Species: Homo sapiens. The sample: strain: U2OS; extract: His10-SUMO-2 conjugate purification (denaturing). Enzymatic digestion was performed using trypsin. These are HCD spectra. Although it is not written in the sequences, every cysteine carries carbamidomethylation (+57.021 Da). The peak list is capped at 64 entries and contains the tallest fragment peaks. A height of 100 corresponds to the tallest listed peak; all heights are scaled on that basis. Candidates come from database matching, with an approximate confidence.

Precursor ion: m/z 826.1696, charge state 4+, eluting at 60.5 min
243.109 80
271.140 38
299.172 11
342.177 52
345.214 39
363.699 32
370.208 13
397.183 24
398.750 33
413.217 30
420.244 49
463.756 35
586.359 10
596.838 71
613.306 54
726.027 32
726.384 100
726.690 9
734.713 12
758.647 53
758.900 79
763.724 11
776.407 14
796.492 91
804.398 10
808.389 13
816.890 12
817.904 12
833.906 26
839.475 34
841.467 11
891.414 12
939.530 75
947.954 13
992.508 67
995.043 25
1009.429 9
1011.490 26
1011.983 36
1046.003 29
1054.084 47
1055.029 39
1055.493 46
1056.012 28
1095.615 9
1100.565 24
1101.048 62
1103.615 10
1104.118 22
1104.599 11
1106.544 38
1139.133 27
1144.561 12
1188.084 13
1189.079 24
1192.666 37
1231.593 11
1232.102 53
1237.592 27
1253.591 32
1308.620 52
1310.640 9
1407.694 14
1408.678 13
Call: RGAAAADLLSSSPESQHGGTQSPGGGQPLLQPTK isolated at M+1 [favoured] or RGAAAADLLSSSPESQ(deam)HGGTQSPGGGQPLLQPTK [outside chance]
The 1 Da shift has two readings: isotope or deamidation.
Labelled peaks for the leading candidate:
243.109 80 internal-GGQ
271.140 38 internal-GAAA
299.172 11 unassigned
342.177 52 unassigned
345.214 39 y3
363.699 32 b8^2+
370.208 13 unassigned
397.183 24 internal-PGGGQ
398.750 33 y7^2+
413.217 30 unassigned
420.244 49 b9^2+
463.756 35 b10^2+
586.359 10 y5
596.838 71 y12^2+
613.306 54 b7
726.027 32 unassigned
726.384 100 b8
726.690 9 unassigned
734.713 12 unassigned
758.647 53 unassigned
758.900 79 unassigned
763.724 11 unassigned
776.407 14 unassigned
796.492 91 y7
804.398 10 unassigned
808.389 13 unassigned
816.890 12 unassigned
817.904 12 unassigned
833.906 26 unassigned
839.475 34 b9
841.467 11 unassigned
891.414 12 unassigned
939.530 75 unassigned
947.954 13 unassigned
992.508 67 unassigned
995.043 25 unassigned
1009.429 9 unassigned
1011.490 26 b21^2+
1011.983 36 b21^2+ isotope
1046.003 29 b22-H2O^2+
1054.084 47 unassigned
1055.029 39 unassigned
1055.493 46 unassigned
1056.012 28 unassigned
1095.615 9 y11
1100.565 24 b12
1101.048 62 y22^2+
1103.615 10 unassigned
1104.118 22 unassigned
1104.599 11 unassigned
1106.544 38 unassigned
1139.133 27 unassigned
1144.561 12 y23^2+
1188.084 13 y24^2+
1189.079 24 b26^2+
1192.666 37 y12
1231.593 11 y25^2+
1232.102 53 y25^2+ isotope
1237.592 27 unassigned
1253.591 32 unassigned
1308.620 52 unassigned
1310.640 9 unassigned
1407.694 14 unassigned
1408.678 13 unassigned